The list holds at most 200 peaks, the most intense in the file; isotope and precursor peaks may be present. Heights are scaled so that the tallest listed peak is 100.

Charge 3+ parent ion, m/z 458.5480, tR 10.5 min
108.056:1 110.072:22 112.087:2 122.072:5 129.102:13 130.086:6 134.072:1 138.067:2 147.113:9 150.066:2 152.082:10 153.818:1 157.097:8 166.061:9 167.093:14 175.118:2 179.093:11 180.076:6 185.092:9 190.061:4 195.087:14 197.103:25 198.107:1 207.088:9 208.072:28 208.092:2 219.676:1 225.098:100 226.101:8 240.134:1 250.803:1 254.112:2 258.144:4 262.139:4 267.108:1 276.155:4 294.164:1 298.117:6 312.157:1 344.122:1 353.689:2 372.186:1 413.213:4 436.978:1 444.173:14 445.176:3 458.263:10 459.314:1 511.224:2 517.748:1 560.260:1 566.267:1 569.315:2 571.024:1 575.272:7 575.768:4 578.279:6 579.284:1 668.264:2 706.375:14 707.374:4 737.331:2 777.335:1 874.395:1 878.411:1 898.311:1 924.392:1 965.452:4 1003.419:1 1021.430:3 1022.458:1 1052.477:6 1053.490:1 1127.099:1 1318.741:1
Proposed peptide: SHPSSGDHRHEK (confidence 0.99)
Mods: none; Chemical formula: C55H84N22O20; Mass error: -0.8 ppm; Protein: WW domain-containing adapter protein with coiled-coil (WAC, Q9BTA9); Position in protein: 34-45; Organism: Homo sapiens; Order not shown by the fragments: S1-H2, G6-D7
Peaks accounted for: 110.072 [imm. H]; 112.087 [imm. R-NH3]; 129.102 [y1-H2O]; 130.086 [y1-NH3]; 147.113 [y1]; 157.097 [internal PS-CO]; 185.092 [internal PS]; 197.103 [a2]; 198.107 [a2 13C]; 207.088 [b2-H2O]; 208.092 [b2-H2O 13C]; 225.098 [b2]; 226.101 [b2 13C]; 258.144 [y2-H2O]; 267.108 [internal HE]; 276.155 [y2]; 294.164 [internal HR]; 353.689 [y5++]; 413.213 [y3]; 444.173 [internal PSSGD]; 445.176 [internal PSSGD 13C]; 517.748 [y9-H2O++]; 566.267 [y10-H2O++]; 569.315 [y4]; 575.272 [y10++]; 575.768 [y10++ 13C]; 668.264 [b7]; 706.375 [y5]; 707.374 [y5 13C]; 878.411 [y7]; 965.452 [y8]; 1052.477 [y9]

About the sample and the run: Material from Homo sapiens was analysed. Sample conditions: material: cell line; strain: OVKATE. Digestion of the proteins employed trypsin. Frag. method: HCD.